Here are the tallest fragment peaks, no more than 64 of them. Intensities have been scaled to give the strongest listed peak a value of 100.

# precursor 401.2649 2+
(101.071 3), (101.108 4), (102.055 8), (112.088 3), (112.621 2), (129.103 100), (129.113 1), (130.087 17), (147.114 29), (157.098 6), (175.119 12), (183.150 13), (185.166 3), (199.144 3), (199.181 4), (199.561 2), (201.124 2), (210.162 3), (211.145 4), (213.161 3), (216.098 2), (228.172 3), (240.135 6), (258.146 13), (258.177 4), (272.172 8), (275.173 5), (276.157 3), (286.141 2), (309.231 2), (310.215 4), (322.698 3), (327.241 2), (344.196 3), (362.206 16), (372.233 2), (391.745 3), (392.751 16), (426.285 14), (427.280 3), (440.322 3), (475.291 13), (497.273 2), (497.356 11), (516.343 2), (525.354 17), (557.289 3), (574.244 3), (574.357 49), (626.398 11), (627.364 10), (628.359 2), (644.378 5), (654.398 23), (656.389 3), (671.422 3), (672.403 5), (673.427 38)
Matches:
1. KVVLSQK 99%
PTMs: none
Theoretical neutral mass: 800.5120 Da
Share of listed intensity explained: 63%
Bond coverage: 6 of 6
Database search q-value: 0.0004
Protein: 4-hydroxy-3-methylbut-2-enyl diphosphate reductase (ispH, A0A8S0WGN4)
Residues: 471-477
Organism: Acididesulfobacillus acetoxydans
Ions assigned:
147.114 y1
275.173 y2
362.206 y3
475.291 y4
574.357 y5
673.427 y6
228.172 b2
327.241 b3
440.322 b4
129.103 y1-H2O
130.087 y1-NH3
258.146 y2-NH3
344.196 y3-H2O
210.162 b2-H2O
211.145 b2-NH3
309.231 b3-H2O
310.215 b3-NH3
101.108 a1
392.751 precursor-NH3^2
185.166 internal VL-CO
199.144 internal VV
201.124 internal LS
213.161 internal VL
216.098 internal SQ
101.071 imm Q

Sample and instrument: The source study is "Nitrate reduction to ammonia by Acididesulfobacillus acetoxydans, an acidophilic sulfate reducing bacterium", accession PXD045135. Taxon: Acididesulfobacillus acetoxydans. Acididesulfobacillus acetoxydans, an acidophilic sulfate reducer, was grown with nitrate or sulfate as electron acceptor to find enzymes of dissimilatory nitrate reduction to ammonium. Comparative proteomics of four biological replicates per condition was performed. Digested with trypsin. Instrument = Orbitrap Exploris 480; fragmentation = HCD.